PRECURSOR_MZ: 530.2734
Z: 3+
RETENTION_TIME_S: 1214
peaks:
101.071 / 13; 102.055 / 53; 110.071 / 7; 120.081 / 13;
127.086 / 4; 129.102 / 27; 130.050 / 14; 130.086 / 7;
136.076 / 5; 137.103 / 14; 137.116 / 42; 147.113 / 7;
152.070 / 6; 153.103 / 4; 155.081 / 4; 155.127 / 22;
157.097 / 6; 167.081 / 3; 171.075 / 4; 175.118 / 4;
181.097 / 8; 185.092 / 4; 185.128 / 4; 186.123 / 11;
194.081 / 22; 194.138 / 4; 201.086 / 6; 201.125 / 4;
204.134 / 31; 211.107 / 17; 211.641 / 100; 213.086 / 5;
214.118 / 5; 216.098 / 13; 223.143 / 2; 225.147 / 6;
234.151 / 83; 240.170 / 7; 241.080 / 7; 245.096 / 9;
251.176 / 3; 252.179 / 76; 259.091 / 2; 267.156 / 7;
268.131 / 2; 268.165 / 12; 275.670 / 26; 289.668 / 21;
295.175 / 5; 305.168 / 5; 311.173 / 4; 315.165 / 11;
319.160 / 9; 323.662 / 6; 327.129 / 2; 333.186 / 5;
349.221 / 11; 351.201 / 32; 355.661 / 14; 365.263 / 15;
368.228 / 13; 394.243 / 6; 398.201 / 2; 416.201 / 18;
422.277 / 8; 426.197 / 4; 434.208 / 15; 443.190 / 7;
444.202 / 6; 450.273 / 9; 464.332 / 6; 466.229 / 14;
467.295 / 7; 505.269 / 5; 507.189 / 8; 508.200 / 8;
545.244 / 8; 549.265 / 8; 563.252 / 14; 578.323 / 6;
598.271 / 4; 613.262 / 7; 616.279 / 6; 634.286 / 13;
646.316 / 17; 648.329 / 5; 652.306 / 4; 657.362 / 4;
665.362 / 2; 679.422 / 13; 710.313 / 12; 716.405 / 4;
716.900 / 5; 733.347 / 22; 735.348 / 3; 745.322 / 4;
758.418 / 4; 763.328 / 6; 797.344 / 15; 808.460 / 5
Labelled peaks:
- a1+, 102.055
- y1-H2O+, 137.116
- y1+, 155.127
- y2+, 252.179
- b3-H2O+, 305.168
- int(TNV), 315.165
- y3+, 365.263
- b4-H2O+, 434.208
- y4+, 464.332
- b6-H2O+, 634.286
- b6+, 652.306
- y6+, 679.422
- b7-H2O+, 763.328
- y7+, 808.460
Proposed peptide: EGK[Label:13C(6)15N(2)]EEAEETNVLPK[Label:13C(6)15N(2)] - almost certain
Share of listed intensity explained: 24%
Bond coverage: 7 of 13
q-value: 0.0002
Observed mass: 1587.798 Da
Order taken from the database: E1-A6, T9-N10

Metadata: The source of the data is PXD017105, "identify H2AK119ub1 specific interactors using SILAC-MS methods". Organism: Homo sapiens. Sample details: strain: HEK293T; material: nuclear extract pull-down; extract: mononucleosome pull-down, in-gel digest; bait: H2AK119ub1 mononucleosome and unmodified H2A mononucleosome mixed. The sample was digested using trypsin. Spectra from Q Exactive, fragmentation method HCD.